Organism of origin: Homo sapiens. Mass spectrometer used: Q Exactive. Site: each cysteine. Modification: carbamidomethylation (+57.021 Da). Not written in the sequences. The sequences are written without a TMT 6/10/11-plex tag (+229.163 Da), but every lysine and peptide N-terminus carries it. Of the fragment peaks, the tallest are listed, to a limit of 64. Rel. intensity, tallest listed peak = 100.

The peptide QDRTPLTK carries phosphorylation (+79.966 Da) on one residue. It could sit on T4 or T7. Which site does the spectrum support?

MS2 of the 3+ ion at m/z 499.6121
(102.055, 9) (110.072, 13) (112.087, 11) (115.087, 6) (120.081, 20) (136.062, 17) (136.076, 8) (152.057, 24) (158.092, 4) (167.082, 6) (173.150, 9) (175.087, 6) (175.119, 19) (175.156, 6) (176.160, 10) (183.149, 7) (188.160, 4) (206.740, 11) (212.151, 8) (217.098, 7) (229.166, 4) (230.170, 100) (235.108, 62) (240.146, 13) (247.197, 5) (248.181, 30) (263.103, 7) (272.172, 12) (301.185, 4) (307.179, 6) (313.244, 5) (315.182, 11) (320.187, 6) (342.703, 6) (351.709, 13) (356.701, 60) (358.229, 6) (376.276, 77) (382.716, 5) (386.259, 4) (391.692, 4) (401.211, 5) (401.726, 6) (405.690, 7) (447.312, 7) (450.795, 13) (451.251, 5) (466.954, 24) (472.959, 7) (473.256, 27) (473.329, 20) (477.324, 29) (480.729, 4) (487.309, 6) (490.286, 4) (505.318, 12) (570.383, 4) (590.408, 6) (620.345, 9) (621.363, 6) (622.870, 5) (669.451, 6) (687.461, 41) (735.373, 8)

Result: site T4, QDRT[+79.9663]PLTK. b(4)++ at 405.690, y(2) at 477.324 and y(4) at 687.461: consistent with T4, not with T7.

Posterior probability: 0.99
Annotation: 112.087 is immonium R-NH3, 230.170 is cleaved tag, 315.182 is b(3)++, 356.701 is b(4)-H3PO4++, 358.229 is b(1), 376.276 is y(1), 405.690 is b(4)++, 466.954 is precursor-H3PO4+++, 473.256 is b(2), 477.324 is y(2), 590.408 is y(3), 669.451 is y(4)-H2O, 687.461 is y(4)